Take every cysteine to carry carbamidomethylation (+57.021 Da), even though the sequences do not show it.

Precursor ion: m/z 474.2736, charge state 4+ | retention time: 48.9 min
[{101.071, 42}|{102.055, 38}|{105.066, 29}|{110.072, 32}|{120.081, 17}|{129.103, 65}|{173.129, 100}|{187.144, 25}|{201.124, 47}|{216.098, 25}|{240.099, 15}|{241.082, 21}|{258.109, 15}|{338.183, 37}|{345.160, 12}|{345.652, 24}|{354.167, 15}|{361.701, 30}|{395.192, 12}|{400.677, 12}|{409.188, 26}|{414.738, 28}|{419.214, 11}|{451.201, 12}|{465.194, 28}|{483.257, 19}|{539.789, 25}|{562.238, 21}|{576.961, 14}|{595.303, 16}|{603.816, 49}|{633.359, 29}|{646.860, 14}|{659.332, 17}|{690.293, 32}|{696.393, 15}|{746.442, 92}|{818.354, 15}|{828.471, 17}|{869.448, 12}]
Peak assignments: y1-H2O+ 129.103 | imm. Q 101.071 | imm. H 110.072 | y8++ 414.738 | b2-H2O++ 120.081 | y8+ 828.471 | y13++ 696.393 | y12++ 646.860
Peptide candidates:
* KQFVVDVLHPGRANVSK (confidence 60%)

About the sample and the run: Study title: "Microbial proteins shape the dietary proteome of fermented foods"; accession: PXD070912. Bead-beating lysis in 5% SDS, S-Trap digestion with trypsin, 1 µg peptides on 75 cm PepMap C18 nanoLC, 140 min gradient, Orbitrap Exploris 480 DDA top-15. The sample: material: tempeh; extract: SDS lysate, S-Trap tryptic peptides. Peptides were generated by digestion with trypsin. Mass spectrometer: Orbitrap Exploris 480. Fragmentation method: HCD.